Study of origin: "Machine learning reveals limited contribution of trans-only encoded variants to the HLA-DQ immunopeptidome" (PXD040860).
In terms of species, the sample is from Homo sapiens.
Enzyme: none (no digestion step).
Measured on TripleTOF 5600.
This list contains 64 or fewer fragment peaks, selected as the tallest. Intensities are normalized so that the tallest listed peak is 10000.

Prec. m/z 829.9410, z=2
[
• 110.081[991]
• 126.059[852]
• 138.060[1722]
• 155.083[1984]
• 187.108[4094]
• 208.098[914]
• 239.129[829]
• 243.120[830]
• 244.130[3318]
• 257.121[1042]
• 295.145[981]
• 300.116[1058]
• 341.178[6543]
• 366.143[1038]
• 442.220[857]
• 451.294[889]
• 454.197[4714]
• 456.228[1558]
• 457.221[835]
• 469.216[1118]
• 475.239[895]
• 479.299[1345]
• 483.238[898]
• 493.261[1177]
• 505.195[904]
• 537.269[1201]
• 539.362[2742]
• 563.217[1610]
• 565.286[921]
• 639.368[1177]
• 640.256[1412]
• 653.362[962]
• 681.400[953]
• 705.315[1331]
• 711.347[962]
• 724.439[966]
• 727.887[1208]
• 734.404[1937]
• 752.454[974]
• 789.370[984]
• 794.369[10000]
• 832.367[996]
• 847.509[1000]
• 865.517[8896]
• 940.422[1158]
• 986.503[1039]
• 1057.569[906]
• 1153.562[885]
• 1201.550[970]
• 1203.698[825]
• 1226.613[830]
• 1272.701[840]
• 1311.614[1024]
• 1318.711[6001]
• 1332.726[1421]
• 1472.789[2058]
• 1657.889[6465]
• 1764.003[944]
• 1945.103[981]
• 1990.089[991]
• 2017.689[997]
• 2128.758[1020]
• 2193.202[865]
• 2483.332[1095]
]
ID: APGTPKSLIPGPSDPGPA, 90%
Modifications: none; Elemental formula: C74H119N19O24; Bonds covered: 5 of 17; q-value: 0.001; Taxon: Homo sapiens; Observed mass: 1657.867 Da
Identified fragments:
- y2, 187.108
- y3, 244.130
- y4, 341.178
- y9, 794.369
- y14, 1332.726
- b9, 865.517
- b14, 1318.711
- b16, 1472.789
- b9-18, 847.509
- b16-18^2, 727.887
- PGPSD internal, 454.197